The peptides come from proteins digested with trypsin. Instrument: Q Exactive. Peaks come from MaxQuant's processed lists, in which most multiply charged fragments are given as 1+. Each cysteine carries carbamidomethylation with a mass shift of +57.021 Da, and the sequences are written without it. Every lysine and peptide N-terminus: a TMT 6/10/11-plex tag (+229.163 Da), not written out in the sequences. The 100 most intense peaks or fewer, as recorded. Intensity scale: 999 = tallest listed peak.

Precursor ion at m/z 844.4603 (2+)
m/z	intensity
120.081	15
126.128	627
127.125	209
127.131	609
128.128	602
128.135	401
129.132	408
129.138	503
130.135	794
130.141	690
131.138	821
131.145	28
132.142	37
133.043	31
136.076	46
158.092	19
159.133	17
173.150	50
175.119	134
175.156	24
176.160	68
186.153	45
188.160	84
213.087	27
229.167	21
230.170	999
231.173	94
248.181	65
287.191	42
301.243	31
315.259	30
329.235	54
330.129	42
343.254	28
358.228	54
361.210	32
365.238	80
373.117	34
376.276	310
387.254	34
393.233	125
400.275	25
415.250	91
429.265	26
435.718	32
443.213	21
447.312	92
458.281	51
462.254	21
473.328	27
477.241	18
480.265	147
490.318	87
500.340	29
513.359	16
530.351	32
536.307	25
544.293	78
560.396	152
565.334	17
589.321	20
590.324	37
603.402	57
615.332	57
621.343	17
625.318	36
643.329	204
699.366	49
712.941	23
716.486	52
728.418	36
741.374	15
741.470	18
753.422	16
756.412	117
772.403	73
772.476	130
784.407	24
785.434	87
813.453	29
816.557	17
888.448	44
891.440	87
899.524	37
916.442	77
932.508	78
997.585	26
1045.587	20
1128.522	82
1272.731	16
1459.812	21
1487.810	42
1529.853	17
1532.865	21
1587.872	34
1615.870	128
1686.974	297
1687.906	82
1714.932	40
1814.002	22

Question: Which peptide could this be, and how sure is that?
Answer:
* YSYICPDIAK, probability 0.99

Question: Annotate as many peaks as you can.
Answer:
ion	m/z
tag reporter	126.128
tag reporter	127.125
tag reporter	127.131
tag reporter	128.128
tag reporter	128.135
tag reporter	129.132
tag reporter	129.138
tag reporter	130.135
tag reporter	130.141
tag reporter	131.138
tag reporter	131.145
tag reporter isotope	132.142
imm C(cam)	133.043
imm Y	136.076
whole tag	230.170
whole tag isotope	231.173
a1	365.238
CPD internal	373.117
y1	376.276
b1	393.233
y2	447.312
b2-H2O	462.254
b2	480.265
y3	560.396
a3	615.332
b3-H2O	625.318
b3	643.329
a4	728.418
b4	756.412
y5	772.476
a5	888.448
b5	916.442
y6	932.508
y7	1045.587
b7	1128.522
parent	1687.906

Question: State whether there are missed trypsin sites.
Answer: Missed sites: 0.

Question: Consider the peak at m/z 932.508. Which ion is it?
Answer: m/z 932.508 is y6: the last 6 residues (CPDIAK), charge 1+.